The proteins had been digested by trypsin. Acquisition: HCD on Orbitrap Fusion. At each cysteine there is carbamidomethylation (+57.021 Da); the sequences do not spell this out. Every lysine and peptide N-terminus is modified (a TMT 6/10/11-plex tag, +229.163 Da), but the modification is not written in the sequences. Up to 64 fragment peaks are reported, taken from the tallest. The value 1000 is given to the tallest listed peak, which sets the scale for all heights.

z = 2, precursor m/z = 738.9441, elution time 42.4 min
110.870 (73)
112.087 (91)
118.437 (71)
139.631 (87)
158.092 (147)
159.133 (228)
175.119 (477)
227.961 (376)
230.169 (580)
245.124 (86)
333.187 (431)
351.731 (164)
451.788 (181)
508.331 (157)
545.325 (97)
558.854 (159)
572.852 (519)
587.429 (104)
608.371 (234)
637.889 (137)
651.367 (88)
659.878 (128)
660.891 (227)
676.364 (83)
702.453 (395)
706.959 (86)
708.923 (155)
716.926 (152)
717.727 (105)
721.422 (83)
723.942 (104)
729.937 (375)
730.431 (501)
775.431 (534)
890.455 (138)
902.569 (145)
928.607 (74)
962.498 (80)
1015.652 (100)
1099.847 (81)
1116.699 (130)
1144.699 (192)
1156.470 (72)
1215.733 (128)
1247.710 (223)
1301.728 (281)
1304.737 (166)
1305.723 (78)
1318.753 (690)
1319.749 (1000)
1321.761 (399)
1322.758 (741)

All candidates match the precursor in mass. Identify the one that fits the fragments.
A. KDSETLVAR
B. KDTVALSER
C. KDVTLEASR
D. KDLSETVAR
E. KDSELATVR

Pick C, KDVTLEASR.

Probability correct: 99%
Identified fragments: y1 at 175.119, y3 at 333.187, y6 at 676.364, y7 at 775.431, y8 at 890.455, b1 at 587.429, b2 at 702.453, b4 at 902.569, b4^2+ at 451.788, b5 at 1015.652, b5^2+ at 508.331, b6 at 1144.699, b6^2+ at 572.852, b7 at 1215.733, b7^2+ at 608.371, y1-NH3 at 158.092, y2-NH3 at 245.124, a6 at 1116.699, prec-H2O^2+ at 729.937, prec-NH3^2+ at 730.431, imm. R-NH3 at 112.087, tag ion at 230.169